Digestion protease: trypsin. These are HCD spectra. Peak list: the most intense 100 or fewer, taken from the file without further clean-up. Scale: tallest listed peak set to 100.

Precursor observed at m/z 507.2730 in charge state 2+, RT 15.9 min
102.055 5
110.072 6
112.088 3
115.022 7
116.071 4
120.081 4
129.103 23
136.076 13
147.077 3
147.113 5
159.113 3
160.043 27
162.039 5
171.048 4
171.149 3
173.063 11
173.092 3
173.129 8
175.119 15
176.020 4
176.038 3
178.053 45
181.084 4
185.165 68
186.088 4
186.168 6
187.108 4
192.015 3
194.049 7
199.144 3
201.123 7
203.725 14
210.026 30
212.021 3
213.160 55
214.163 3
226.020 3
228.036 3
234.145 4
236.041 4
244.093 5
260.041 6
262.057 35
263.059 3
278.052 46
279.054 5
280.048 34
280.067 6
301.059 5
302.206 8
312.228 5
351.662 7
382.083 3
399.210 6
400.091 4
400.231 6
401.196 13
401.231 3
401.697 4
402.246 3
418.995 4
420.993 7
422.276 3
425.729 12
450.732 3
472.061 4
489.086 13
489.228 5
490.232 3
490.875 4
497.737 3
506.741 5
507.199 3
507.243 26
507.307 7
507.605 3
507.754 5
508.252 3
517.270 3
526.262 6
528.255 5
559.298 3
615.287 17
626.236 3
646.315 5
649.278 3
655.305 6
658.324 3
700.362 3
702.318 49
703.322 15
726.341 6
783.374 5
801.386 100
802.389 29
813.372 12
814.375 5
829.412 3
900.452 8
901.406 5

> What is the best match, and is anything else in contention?
1) IVVSSESHR (very strong)

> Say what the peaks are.
immonium E	102.055
immonium H	110.072
immonium R-NH3	112.088
y1	175.119
a2	185.165
a2 M+1	186.168
b2	213.160
b2 M+1	214.163
b3	312.228
y6++	351.662
y3	399.210
y7++	401.196
y7++ M+1	401.697
y8++	450.732
y4	528.255
y5	615.287
y6	702.318
y6 M+1	703.322
y7-H2O	783.374
y7	801.386
y7 M+1	802.389
y8	900.452

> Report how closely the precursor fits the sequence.
The deviation from the calculated m/z of 507.2724 is +1.3 ppm.

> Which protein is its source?
WW domain-containing oxidoreductase (WWOX, Q9NZC7), residues 256 to 264.